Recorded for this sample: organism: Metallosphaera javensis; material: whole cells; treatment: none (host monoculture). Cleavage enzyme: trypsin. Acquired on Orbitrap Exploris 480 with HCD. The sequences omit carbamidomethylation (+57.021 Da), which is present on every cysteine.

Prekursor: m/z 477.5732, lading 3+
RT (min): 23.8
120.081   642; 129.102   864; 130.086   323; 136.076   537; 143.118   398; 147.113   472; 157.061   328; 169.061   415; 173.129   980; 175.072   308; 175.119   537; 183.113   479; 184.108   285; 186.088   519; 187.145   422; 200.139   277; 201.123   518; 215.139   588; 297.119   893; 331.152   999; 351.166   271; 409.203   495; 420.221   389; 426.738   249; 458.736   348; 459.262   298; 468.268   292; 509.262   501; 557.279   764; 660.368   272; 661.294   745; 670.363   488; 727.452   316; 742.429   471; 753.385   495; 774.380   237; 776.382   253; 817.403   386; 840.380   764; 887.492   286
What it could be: no confident match
Observed mass: 1429.698 Da